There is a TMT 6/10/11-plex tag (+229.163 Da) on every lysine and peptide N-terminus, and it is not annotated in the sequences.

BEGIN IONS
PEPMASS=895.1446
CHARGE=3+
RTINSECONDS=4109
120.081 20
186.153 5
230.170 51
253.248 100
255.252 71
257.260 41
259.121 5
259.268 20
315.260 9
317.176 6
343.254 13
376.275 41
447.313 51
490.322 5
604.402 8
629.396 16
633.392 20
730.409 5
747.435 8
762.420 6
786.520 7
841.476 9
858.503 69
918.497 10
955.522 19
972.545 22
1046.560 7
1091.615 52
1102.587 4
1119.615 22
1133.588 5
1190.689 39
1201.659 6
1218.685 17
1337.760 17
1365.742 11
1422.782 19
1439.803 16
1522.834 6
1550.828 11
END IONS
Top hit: IFRPDNFVFGQSGAGNNWAK (confident, 99%)
PTMs: only the fixed ones
Calculated mass: 2682.4072 Da
Precursor error: +1.8 ppm
Bond coverage: 15 of 19
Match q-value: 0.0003
Neutral mass: 2682.412 Da
Residues whose order the peaks leave open: R3-D5, G13-A14, G15-N16
Peak annotations: imm F (120.081), cleaved tag (230.170), a1 (315.260), b1 (343.254), y1 (376.275), y2 (447.313), b2 (490.322), b3-NH3 (629.396), y3 (633.392), y4-NH3 (730.409), y4 (747.435), b5-NH3 (841.476), b5 (858.503), y6 (918.497), b6-NH3 (955.522), b6 (972.545), y8 (1046.560), a7 (1091.615), b7-NH3 (1102.587), b7 (1119.615), y9 (1133.588), a8 (1190.689), b8-NH3 (1201.659), b8 (1218.685), a9 (1337.760), b9 (1365.742), b10 (1422.782), a11 (1522.834), b11 (1550.828)

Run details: The sample analysed here came from Lathyrus oleraceus subsp. oleraceus. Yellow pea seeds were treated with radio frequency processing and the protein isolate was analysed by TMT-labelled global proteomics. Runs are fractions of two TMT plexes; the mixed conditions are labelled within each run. Conditions of this sample: material: seed protein isolate. Digestion was done with trypsin. What were the spectra measured on? Q Exactive.